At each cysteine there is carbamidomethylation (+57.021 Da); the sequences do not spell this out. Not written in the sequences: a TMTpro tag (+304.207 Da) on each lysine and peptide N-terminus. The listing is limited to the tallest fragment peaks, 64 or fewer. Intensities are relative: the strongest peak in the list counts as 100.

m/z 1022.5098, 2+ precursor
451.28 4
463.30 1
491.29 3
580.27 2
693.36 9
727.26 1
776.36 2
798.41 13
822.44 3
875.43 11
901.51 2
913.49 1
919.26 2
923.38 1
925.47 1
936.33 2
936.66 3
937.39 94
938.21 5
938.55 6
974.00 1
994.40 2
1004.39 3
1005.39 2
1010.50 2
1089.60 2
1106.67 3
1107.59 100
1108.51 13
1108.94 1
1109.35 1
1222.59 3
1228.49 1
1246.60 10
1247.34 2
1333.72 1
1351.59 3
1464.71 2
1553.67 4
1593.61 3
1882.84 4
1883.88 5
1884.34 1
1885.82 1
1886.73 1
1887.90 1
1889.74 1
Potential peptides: {"WSDEDPPDAFEK": 0.99}
PTMs: only the fixed ones; Molecular formula: C80[13C]14H136N16[15N]4O30; Precursor mass error: -1.6 ppm; Backbone bonds with an ion: 8 of 11; Protein: Extracellular ribonuclease Bsn (KY5_6584c, A0A291QJ55); Species: Streptomyces formicae; Precursor neutral mass: 2043.005 Da; Residues the ladder does not order: S2-D3, A9-F10
What each peak is:
mz,ion
451.28,y1
463.30,a1
491.29,b1
693.36,b3
798.41,y4
822.44,b4
913.49,y5
919.26,b5-H2O
937.39,b5
938.21,b5 isotope
1089.60,y7-H2O
1107.59,y7
1108.51,y7 isotope
1222.59,y8
1228.49,b8-H2O
1246.60,b8
1351.59,y9
1464.71,b10
1553.67,y11
1593.61,b11

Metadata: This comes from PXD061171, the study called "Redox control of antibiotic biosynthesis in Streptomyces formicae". The sample was obtained from Streptomyces formicae. Sample conditions: material: whole-cell biomass; medium: SFM agar; time: 5 days growth. Digestion: trypsin. MS/MS on Orbitrap Eclipse, fragmentation by CID. Fragment tolerance: 0.5 m/z.